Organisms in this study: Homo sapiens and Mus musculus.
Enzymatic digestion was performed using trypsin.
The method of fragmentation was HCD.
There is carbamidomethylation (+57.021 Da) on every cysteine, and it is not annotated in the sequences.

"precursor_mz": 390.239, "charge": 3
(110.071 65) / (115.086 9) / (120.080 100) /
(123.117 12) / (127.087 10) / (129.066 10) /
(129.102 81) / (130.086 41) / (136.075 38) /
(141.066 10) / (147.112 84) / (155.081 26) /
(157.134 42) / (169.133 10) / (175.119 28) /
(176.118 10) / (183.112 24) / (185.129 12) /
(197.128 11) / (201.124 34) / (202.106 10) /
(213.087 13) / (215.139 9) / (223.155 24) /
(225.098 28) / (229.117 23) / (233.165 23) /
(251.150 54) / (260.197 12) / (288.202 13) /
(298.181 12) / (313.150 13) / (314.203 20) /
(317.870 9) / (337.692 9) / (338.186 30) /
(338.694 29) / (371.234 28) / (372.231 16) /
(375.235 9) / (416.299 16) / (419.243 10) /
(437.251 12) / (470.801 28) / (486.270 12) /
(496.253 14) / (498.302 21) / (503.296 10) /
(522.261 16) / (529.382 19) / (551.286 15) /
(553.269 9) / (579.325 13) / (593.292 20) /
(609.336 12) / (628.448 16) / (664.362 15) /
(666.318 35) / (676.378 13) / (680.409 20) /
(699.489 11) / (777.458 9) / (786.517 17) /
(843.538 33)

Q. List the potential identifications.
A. LDPGSAVLLRK
Conf.: 0.98

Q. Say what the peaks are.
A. 147.112 (y1+), 416.299 (y3+), 529.382 (y4+), 628.448 (y5+), 699.489 (y6+), 786.517 (y7+), 843.538 (y8+), 470.801 (y9++), 314.203 (y9+++), 229.117 (b2+), 129.102 (y1-H2O+), 130.086 (y1-NH3+), 503.296 (b10-NH3++), 201.124 (a2+), 313.150 (internal PGSA)